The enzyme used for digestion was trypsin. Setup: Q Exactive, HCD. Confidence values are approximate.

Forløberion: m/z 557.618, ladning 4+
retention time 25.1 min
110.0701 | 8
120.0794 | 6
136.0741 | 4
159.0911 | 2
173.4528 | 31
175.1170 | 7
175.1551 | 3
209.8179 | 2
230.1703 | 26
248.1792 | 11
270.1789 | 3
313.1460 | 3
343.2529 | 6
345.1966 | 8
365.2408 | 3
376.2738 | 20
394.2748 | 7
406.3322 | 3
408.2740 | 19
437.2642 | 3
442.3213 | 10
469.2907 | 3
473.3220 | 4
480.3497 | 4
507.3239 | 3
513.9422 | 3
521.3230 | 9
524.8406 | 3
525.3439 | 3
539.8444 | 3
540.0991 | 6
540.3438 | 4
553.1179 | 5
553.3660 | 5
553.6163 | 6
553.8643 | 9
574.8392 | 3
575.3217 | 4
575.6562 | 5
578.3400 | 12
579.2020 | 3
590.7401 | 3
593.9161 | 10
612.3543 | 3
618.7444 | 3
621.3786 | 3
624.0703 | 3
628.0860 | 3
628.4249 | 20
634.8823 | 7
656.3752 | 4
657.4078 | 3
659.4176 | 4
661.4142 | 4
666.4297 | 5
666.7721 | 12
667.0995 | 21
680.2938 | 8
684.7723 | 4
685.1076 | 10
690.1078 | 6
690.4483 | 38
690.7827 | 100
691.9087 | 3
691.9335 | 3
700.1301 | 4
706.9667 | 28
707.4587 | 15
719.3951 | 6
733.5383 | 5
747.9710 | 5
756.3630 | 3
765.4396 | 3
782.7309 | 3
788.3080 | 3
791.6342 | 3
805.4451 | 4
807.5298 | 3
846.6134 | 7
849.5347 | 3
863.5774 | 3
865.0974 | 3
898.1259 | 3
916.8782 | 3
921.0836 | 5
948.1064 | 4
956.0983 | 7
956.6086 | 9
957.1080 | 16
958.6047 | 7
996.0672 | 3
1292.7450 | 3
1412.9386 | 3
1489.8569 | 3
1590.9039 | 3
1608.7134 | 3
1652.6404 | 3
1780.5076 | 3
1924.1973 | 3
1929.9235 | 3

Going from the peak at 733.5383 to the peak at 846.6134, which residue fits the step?
Gap: 113.0751 | Match: leucine or isoleucine (L/I) | Residue mass: 113.0841

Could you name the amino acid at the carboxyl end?
Lysine (K).

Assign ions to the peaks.
* 376.2738 = y1 +K[TMT6plex]
* 733.5383 = y2 +K[TMT6plex]
* 846.6134 = y3 +L
* 480.3497 = y4++ +L
* 593.9161 = y6++ +NI
* 1412.9386 = y8 +PE
* 706.9667 = y8++
* 590.7401 = y9+++ +K[TMT6plex]
* 628.4249 = y10+++ +L
* 345.1966 = b1 +[TMT6plex]-D
* 408.2740 = b3++ +LK[TMT6plex]
* 521.3230 = b5++ +PE
* 578.3400 = b6++ +N
* 634.8823 = b7++ +I
* 747.9710 = b9++ +LL
* 553.1179 = precursor-H2O++++
* 553.3660 = precursor-NH3++++
* 230.1703 = cleaved tag
* 553.6163 = precursor-NH3++++ M+1
* 553.8643 = precursor-NH3++++ M+2

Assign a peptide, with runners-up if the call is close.
[TMT6plex]-DLK[TMT6plex]PENILLK[TMT6plex]K[TMT6plex] (99%)